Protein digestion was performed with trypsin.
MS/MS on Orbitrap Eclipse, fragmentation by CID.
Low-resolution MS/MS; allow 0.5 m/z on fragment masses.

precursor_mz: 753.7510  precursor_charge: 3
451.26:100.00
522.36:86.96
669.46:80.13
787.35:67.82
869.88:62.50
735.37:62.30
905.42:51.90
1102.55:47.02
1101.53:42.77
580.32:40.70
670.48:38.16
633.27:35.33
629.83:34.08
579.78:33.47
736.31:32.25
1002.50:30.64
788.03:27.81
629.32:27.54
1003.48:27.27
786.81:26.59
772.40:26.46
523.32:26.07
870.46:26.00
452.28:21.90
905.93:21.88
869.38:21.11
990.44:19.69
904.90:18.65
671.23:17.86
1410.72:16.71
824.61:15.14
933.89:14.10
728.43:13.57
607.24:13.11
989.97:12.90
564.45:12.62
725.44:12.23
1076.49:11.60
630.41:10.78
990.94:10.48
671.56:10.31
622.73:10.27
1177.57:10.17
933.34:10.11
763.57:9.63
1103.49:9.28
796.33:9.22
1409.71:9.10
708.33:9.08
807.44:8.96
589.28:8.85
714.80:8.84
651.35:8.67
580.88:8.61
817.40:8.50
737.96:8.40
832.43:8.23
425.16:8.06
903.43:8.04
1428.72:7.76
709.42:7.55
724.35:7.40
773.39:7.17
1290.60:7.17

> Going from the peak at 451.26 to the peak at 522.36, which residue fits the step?
The residue mass of alanine (A) is 71.04, which matches the gap of 71.10.

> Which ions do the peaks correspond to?
mz,ion
451.26,y1
522.36,y2
669.46,y3
832.43,y4
990.44,y6
579.78,y8²⁺
629.83,y9²⁺
788.03,y12²⁺
903.43,b9
1002.50,b10
1101.53,b11
869.88,b17²⁺
905.42,b18²⁺
651.35,y3-H2O
1409.71,b15-H2O
1410.72,b15-NH3
523.32,y2+i
670.48,y3+i

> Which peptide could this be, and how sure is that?
TGDVALQAFVVPAASYFAK(+304.21) (almost certain, 99%)

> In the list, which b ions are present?
b9, b10, b11, b17 and b18.

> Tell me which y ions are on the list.
y1, y2, y3, y4, y6, y8, y9 and y12.

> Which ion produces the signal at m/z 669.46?
m/z 669.46 corresponds to y3, i.e. the last 3 residues (FAK), charge 1+.

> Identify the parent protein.
Putative lipoprotein (KY5_3735, A0A291QBB2), residues 154 to 172.